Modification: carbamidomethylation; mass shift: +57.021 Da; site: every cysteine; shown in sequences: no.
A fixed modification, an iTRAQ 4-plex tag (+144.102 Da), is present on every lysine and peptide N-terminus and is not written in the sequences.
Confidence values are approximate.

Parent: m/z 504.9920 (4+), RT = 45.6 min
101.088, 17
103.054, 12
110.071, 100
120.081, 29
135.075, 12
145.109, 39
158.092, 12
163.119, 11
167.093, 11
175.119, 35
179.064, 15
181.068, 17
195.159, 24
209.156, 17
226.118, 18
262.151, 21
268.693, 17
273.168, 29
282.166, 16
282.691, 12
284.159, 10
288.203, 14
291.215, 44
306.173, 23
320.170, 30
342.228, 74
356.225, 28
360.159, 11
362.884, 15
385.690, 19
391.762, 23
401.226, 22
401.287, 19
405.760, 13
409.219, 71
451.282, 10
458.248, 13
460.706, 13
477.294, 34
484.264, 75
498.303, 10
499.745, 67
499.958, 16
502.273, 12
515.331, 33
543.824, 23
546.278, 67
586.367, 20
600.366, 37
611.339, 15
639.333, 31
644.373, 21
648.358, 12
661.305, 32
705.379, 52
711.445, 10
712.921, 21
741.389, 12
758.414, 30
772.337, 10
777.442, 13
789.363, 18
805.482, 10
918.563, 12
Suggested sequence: QQTHMLDVMQDHFSR, 99%
Modifications: only the fixed ones; Precursor error: -1.9 ppm; Share of listed intensity explained: 47%; Backbone bonds with an ion: 13 of 14; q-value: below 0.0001; Organism: Homo sapiens; Stretches of unproven order: L6-D7
Assignments:
| m/z | ion |
|---|---|
| 110.07 | imm(H) |
| 120.08 | imm(F) |
| 145.11 | tag ion |
| 158.09 | y1-NH3 |
| 175.12 | y1 |
| 262.15 | y2 |
| 273.17 | b1 |
| 320.17 | b4^2 |
| 360.16 | internal-MLD |
| 385.69 | b5^2 |
| 401.23 | b2 |
| 409.22 | y3 |
| 460.71 | y7^2 |
| 484.26 | b3-H2O |
| 499.75 | b7^2 |
| 502.27 | b3 |
| 546.28 | y4 |
| 611.34 | a4 |
| 639.33 | b4 |
| 661.31 | y5 |
| 772.34 | y6-NH3 |
| 789.36 | y6 |

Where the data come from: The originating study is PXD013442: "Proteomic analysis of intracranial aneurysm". The sample was sourced from Homo sapiens. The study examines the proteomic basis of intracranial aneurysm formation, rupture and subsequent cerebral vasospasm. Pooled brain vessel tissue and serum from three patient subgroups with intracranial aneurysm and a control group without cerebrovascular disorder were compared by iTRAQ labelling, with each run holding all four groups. Sample conditions: material: brain vessel tissue; groups in itraq mix: control and three intracranial aneurysm subgroups (pooled). enzyme=trypsin. The instrument was LTQ Orbitrap, and the fragmentation method was HCD.